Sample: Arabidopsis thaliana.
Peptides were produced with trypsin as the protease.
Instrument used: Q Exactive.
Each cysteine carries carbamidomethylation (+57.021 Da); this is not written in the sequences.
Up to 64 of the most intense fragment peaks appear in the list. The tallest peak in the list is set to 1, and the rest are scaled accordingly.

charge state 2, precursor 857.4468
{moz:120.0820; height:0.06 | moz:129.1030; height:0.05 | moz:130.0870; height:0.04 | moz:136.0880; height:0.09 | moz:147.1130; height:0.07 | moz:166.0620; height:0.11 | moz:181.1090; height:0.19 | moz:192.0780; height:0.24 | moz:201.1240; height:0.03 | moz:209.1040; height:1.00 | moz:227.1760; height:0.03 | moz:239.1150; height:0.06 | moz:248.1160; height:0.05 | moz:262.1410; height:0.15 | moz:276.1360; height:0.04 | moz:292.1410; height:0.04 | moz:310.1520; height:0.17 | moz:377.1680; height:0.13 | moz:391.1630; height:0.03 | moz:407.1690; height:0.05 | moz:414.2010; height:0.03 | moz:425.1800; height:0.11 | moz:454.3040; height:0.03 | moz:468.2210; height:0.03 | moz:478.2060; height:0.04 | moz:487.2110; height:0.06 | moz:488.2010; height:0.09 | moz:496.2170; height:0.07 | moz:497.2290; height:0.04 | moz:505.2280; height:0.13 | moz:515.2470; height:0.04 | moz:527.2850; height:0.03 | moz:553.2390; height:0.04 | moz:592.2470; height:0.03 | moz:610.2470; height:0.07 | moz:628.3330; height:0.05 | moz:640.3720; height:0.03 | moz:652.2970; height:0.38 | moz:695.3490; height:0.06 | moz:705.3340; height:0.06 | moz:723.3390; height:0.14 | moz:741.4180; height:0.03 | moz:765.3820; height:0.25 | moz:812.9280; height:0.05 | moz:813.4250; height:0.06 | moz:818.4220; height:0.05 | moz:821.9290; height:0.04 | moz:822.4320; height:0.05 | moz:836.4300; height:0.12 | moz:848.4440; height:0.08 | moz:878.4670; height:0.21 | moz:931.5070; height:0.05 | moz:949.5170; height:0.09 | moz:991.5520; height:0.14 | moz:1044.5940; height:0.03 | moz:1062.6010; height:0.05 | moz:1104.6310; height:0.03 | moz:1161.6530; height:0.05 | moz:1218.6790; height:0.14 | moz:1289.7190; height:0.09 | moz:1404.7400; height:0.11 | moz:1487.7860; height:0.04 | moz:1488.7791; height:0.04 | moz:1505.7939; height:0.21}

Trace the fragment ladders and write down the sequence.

The precursor has m/z 857.4468 and charge 2+, which gives a neutral mass of 1712.879 Da.

y-ion ladder, read starting at the C-terminus, from H2O plus a proton (19.018):
y1 147.1130: +128.0952 = K
y2 262.1410: +115.0280 = D
y3 377.1680: +115.0270 = D
y4 505.2280: +128.0600 = Q
y5 652.2970: +147.0690 = F
y6 765.3820: +113.0850 = L/I
y7 878.4670: +113.0850 = L/I
y8 991.5520: +113.0850 = L/I
y9 1104.6310: +113.0790 = L/I
y10 1161.6530: +57.0220 = G
y11 1218.6790: +57.0260 = G
y12 1289.7190: +71.0400 = A
y13 1404.7400: +115.0210 = D
y14 1505.7939: +101.0539 = T
From the final y ion to the full peptide (MH+): 208.09 = perhaps A + H (order unknown)

b ladder as read from the N-terminus, with a proton (1.007) as the base:
b2 209.1040: +208.0967 = perhaps A + H (order unknown)
b3 310.1520: +101.0480 = T
b4 425.1800: +115.0280 = D
b5 496.2170: +71.0370 = A
b6 553.2390: +57.0220 = G
b8 723.3390: +170.1000 = perhaps A + V, or G + L/I (order unknown)
b9 836.4300: +113.0910 = L/I
b10 949.5170: +113.0870 = L/I
b11 1062.6010: +113.0840 = L/I

From these steps alone: [208.0967 Da]TDAGGLLLLFQDDK. L = Leu or Ile.

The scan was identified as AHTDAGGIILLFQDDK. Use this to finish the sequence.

AH weighs 208.096, for the gap of 208.0967.
The whole peptide comes to 1712.873 Da, against 1712.879 measured.

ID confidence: 0.95
Peak identities: 120.0820 imm. F, 129.1030 y1-H2O, 130.0870 y1-NH3, 147.1130 y1, 181.1090 a2, 209.1040 b2, 227.1760 internal-II, 239.1150 internal-HT, 262.1410 y2, 276.1360 internal-FQ, 292.1410 b3-H2O, 310.1520 b3, 377.1680 y3, 391.1630 internal-FQD, 407.1690 b4-H2O, 425.1800 b4, 468.2210 a5, 478.2060 b5-H2O, 488.2010 y4-NH3, 496.2170 b5, 505.2280 y4, 553.2390 b6, 592.2470 b7-H2O, 652.2970 y5, 695.3490 a8, 705.3340 b8-H2O, 723.3390 b8, 765.3820 y6, 812.9280 y15-H2O 2+, 813.4250 y15-H2O 2+ 13C, 818.4220 b9-H2O, 821.9290 y15 2+, 822.4320 y15 2+ 13C, 836.4300 b9, 848.4440 prec-H2O 2+, 878.4670 y7, 931.5070 b10-H2O, 949.5170 b10, 991.5520 y8, 1044.5940 b11-H2O, 1062.6010 b11, 1104.6310 y9, 1161.6530 y10, 1218.6790 y11, 1289.7190 y12, 1404.7400 y13, 1487.7860 y14-H2O, 1488.7791 y14-H2O 13C, 1505.7939 y14